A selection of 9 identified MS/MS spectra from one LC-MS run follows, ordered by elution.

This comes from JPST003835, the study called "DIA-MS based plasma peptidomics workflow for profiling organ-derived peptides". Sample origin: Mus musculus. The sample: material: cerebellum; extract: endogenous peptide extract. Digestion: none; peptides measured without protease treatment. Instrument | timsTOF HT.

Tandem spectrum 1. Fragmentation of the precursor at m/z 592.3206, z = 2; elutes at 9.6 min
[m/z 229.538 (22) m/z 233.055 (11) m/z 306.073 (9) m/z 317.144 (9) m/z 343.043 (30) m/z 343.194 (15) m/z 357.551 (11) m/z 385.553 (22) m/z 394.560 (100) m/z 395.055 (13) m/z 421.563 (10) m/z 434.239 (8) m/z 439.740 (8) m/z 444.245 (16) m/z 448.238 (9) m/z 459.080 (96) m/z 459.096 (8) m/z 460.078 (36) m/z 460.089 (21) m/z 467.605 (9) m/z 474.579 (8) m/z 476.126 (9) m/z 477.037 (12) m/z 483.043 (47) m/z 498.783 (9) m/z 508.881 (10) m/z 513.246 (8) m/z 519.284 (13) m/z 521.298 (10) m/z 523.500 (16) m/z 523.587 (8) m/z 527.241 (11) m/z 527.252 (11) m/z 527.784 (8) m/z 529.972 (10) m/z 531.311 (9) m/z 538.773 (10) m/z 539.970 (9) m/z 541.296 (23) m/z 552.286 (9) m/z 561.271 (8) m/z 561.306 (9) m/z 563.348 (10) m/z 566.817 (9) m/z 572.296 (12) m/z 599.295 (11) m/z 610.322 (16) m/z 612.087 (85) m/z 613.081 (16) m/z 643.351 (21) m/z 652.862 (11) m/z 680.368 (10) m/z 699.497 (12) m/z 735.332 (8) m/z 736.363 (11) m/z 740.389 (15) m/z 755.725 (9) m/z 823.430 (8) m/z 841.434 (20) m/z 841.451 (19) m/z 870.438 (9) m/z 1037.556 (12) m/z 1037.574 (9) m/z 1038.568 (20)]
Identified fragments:
  343.19 y3 +PVQ
  444.25 y4 +T
  572.30 y5 +Q
  643.35 y6 +A
  541.30 b5
  740.39 b7 +AQ
  841.43 b8 +T
  1037.56 b10 +PV
  519.28 b10²⁺
  823.43 b8-H2O
Top candidate: VKSPEAQTPVQ, 90%
Elemental formula: C51H86N14O18

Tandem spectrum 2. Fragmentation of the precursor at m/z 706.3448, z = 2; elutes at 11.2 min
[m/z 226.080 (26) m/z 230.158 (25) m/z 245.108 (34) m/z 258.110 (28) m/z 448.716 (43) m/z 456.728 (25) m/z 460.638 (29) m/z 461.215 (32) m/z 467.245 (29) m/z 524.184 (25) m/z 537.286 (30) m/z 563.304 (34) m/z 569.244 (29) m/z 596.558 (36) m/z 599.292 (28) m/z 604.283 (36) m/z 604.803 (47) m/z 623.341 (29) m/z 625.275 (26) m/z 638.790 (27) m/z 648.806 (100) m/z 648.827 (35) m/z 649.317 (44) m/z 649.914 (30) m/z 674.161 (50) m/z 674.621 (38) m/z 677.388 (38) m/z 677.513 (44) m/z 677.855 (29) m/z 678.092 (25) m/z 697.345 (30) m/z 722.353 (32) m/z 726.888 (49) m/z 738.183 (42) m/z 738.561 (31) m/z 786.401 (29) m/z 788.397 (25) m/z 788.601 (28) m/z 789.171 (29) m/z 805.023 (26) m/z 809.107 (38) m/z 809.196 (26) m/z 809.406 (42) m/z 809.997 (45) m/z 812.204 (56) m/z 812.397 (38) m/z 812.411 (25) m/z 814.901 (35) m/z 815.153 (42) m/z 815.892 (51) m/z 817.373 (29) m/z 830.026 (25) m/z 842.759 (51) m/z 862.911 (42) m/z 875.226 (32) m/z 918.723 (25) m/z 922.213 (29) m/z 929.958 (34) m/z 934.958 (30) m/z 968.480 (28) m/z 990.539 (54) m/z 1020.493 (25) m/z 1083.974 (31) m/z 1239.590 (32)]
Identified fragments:
  1239.59 y11
  968.48 b9
  648.81 b12²⁺ +QEA
  604.28 b11-H2O²⁺
  697.35 precursor-H2O²⁺
Top candidate: ATDPVEQRAQEAP, 90%
Elemental formula: C58H94N18O23

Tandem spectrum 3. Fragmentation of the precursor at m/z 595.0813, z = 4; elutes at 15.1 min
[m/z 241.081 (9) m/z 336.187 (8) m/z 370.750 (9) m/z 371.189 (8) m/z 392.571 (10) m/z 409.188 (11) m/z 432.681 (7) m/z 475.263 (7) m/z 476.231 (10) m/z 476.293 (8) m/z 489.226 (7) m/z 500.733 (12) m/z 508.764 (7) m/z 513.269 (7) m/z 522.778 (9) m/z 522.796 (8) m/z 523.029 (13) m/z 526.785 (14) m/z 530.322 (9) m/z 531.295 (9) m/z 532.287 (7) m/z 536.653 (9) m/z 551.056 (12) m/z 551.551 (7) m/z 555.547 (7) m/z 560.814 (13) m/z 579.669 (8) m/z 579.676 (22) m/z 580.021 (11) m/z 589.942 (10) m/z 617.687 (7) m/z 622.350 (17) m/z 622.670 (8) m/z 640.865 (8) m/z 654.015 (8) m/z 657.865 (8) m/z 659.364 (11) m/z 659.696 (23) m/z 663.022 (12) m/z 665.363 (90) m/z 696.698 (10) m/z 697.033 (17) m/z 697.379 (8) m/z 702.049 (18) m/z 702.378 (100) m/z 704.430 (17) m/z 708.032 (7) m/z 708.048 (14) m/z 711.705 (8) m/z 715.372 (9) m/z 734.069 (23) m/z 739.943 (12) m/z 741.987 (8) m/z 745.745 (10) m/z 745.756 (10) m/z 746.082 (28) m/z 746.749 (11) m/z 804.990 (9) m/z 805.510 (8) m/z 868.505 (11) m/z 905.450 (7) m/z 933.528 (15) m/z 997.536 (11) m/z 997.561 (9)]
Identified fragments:
  370.75 y6²⁺
  476.29 y8²⁺ +NP
  704.43 y12²⁺
  739.94 y13²⁺ +A
  868.51 y15²⁺ +EQ
  622.35 y16³⁺ +E
  997.54 y17²⁺ +E
  665.36 y17³⁺
  708.05 y18³⁺ +Q
  745.75 y19³⁺ +L
  513.27 b5
  371.19 LQE internal
Top candidate: AALQEEEQASKQINPKRPRAL, 90%
Elemental formula: C101H173N33O33

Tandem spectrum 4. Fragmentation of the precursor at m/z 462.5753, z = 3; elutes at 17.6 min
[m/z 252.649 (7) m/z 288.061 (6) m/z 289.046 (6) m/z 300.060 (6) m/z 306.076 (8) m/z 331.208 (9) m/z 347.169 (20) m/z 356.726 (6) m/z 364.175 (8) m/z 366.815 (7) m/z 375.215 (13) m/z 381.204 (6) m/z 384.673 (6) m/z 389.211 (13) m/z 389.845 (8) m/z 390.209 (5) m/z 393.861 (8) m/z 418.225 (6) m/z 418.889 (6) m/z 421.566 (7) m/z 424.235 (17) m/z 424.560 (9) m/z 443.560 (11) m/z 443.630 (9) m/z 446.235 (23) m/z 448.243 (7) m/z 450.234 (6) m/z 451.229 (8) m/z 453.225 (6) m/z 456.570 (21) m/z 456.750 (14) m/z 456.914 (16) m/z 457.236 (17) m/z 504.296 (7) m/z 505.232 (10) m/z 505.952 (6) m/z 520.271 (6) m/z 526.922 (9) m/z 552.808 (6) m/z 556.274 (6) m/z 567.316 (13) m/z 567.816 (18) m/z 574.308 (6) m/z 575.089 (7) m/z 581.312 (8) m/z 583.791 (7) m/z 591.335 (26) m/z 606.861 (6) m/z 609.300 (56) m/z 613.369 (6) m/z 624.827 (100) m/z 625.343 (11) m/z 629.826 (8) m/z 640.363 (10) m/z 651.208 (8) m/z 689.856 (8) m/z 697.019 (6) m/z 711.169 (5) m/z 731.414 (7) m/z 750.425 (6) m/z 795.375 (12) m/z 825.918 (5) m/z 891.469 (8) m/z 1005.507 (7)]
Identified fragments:
  347.17 y3 +GRD
  446.24 y4 +V
  609.30 y5 +Y
  795.38 y6 +W
  1005.51 y8 +PI
  581.31 y9²⁺ +R
  624.83 y10²⁺ +S
  381.20 b3 +HSR
  591.34 b5 +PI
  389.21 b6²⁺ +W
  520.27 b8²⁺ +YV
  364.18 b3-NH3
  574.31 b5-NH3
  456.57 precursor-H2O³⁺
Top candidate: HSRPIWYVGRD, 99%
Elemental formula: C63H92N20O16

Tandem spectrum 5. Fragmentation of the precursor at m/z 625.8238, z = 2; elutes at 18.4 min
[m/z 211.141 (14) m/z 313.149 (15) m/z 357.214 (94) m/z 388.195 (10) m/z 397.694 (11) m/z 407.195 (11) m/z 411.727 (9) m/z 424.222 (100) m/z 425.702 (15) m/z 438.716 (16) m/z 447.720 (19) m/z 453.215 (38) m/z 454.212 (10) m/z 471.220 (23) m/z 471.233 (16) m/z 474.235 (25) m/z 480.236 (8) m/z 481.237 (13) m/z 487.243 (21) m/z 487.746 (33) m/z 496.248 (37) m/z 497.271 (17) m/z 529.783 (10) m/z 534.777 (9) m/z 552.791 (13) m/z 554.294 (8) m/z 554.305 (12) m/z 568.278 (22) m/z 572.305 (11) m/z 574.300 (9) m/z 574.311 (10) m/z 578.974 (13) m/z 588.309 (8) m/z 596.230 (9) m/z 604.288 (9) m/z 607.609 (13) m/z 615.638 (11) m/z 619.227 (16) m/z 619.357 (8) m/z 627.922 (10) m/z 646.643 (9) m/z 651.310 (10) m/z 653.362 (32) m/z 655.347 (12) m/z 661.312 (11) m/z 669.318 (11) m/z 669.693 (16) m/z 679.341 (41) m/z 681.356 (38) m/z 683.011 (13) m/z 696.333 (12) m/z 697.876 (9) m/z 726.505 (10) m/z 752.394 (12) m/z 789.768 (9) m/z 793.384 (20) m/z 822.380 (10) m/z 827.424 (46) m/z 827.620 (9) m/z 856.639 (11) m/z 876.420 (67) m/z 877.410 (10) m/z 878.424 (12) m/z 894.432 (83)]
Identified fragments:
  357.21 y4
  572.31 y7 +GGT
  827.42 y10 +PGT
  424.22 b4
  679.34 b7 +PGT
  793.38 b9 +GG
  894.43 b10 +T
  497.27 y6-H2O
  554.29 y7-H2O
  655.35 y8-H2O
  407.20 b4-NH3
  876.42 b10-H2O
  877.41 b10-NH3
  313.15 PGTG internal
  471.22 PGTGGT internal
  481.24 PQPGT internal
Top candidate: PTPQPGTGGTPLAG, 90%
Elemental formula: C54H87N15O19

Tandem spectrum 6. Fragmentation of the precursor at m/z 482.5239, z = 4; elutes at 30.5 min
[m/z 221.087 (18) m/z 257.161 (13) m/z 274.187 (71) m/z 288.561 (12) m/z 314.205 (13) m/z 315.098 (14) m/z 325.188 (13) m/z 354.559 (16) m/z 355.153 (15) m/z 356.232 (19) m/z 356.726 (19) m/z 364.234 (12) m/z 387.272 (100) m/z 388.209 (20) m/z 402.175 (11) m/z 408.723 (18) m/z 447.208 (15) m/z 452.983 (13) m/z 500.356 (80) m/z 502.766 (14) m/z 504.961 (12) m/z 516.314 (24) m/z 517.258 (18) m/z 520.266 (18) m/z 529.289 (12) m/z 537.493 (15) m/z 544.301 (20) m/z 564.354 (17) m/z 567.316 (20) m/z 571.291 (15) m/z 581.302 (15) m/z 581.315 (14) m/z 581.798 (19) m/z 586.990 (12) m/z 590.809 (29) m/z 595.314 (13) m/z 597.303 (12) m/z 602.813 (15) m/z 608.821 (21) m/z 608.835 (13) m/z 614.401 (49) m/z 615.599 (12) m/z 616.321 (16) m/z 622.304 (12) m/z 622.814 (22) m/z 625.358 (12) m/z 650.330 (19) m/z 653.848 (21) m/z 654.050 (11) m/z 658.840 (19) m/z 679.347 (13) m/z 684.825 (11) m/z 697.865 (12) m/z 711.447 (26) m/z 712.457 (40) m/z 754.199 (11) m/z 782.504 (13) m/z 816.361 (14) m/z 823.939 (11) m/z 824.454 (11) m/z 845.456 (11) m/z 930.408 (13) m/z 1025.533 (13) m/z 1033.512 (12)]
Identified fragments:
  274.19 y2 +VR
  387.27 y3 +L
  500.36 y4 +L
  614.40 y5 +N
  711.45 y6 +P
  356.23 y6²⁺
  658.84 y11²⁺
  544.30 b10²⁺
  608.82 b11²⁺ +E
  257.16 y2-NH3
  1025.53 y9-NH3
  581.30 y10-H2O²⁺
  581.80 y10-NH3²⁺
  650.33 y11-NH3²⁺
  325.19 PNL internal
  364.23 IIH internal
  388.21 IHH internal
Top candidate: AISLIIHHDSEPNLLVR, 90%
Elemental formula: C86H143N25O25

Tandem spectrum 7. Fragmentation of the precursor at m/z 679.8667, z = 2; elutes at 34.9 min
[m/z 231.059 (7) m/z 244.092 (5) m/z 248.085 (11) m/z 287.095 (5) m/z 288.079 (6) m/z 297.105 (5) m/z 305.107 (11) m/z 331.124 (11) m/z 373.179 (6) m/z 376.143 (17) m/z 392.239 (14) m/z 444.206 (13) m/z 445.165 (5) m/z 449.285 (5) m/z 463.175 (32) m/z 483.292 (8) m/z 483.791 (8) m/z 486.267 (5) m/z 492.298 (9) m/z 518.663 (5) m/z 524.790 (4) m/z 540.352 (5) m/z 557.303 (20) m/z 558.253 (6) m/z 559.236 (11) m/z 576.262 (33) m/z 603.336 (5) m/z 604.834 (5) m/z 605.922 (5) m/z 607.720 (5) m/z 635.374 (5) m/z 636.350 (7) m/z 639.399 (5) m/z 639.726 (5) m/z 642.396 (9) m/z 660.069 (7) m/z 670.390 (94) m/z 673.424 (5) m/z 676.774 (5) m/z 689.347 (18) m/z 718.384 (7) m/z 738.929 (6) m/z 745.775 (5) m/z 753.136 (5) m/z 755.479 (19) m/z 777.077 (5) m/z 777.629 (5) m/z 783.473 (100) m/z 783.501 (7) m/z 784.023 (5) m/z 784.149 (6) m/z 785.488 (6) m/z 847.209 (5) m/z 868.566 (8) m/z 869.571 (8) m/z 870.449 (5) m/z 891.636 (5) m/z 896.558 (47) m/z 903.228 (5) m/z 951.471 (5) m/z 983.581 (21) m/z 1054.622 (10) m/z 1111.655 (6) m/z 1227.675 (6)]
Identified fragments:
  248.09 y2 +DN
  305.11 y3 +G
  376.14 y4 +A
  463.18 y5 +S
  576.26 y6 +L
  689.35 y7 +I
  373.18 b3 +RTD
  486.27 b4 +L
  557.30 b5 +A
  670.39 b6 +L
  783.47 b7 +I
  392.24 b7²⁺
  896.56 b8 +L
  983.58 b9 +S
  492.30 b9²⁺
  1054.62 b10 +A
  1111.66 b11 +G
  231.06 y2-NH3
  287.10 y3-H2O
  288.08 y3-NH3
  445.17 y5-H2O
  558.25 y6-H2O
  559.24 y6-NH3
  483.29 b9-H2O²⁺
  483.79 b9-NH3²⁺
  604.83 b12-H2O²⁺
  642.40 a6
  755.48 a7
  244.09 AGD internal
  331.12 SAGD internal
Top candidate: RTDLALILSAGDN, 99%
Elemental formula: C57H99N17O21

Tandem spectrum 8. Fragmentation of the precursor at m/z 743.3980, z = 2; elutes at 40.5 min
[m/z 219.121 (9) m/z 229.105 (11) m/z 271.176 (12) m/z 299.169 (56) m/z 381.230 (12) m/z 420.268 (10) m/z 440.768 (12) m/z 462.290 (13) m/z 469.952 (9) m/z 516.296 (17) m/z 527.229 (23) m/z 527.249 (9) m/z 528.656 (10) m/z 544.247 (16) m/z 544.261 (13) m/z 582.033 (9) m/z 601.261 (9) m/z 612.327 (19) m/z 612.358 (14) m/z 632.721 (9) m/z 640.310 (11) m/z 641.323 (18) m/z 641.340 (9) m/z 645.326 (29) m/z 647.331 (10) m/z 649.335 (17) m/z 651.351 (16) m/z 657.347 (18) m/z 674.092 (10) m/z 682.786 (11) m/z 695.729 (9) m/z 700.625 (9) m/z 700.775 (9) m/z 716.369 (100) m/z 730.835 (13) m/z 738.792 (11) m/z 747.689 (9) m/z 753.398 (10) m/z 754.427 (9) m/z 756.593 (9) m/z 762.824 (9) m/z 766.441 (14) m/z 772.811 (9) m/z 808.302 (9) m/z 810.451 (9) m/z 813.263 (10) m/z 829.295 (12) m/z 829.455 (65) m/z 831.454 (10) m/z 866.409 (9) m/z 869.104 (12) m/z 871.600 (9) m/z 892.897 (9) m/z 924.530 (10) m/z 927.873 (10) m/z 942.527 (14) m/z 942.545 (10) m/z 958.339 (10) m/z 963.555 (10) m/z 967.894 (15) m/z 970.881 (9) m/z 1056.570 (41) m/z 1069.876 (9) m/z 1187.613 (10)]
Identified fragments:
  516.30 y5
  645.33 y6 +E
  716.37 y7 +A
  829.46 y8 +L
  942.55 y9 +L
  1056.57 y10 +N
  1187.61 y11 +M
  299.17 b3 +ANL
  544.26 b5 +MN
  657.35 b6 +L
  649.34 b12²⁺
  924.53 y9-H2O
  527.23 b5-NH3
  640.31 b6-NH3
  753.40 b7-NH3
  271.18 a3
Top candidate: ANLMNLLAENGRLG, 99%
Elemental formula: C62H108N20O20S

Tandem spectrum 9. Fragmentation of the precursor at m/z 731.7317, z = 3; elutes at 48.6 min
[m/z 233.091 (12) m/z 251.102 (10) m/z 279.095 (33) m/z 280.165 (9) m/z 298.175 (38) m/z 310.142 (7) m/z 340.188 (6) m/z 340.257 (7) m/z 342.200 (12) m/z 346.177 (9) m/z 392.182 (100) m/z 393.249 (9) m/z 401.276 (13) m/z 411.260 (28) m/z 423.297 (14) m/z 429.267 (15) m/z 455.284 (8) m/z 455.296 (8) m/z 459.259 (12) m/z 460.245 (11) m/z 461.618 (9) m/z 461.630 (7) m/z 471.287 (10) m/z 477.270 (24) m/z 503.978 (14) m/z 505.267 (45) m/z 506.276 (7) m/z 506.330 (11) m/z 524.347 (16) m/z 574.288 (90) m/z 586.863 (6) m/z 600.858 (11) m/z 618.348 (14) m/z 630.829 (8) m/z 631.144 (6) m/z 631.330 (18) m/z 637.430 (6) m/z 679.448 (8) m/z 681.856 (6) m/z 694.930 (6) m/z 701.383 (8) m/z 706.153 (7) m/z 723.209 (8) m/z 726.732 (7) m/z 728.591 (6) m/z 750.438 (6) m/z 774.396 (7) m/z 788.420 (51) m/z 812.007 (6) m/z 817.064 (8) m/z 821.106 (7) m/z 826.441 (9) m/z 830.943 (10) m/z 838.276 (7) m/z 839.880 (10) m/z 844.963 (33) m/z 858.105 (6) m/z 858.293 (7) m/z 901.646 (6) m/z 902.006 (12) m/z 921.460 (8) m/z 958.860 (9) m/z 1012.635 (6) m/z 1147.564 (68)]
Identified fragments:
  310.14 y2 +YQ
  1147.56 y9
  574.29 y9²⁺
  630.83 y10²⁺ +I
  788.42 y13²⁺ +LTT
  844.96 y14²⁺ +I
  279.10 b2 +YD
  392.18 b3 +L
  505.27 b4 +L
  618.35 b5 +I
  251.10 a2
  477.27 a4
  455.28 DLLI internal
Top candidate: YDLLILTTIPGLNYRHYQ, 90%
Elemental formula: C103H157N25O28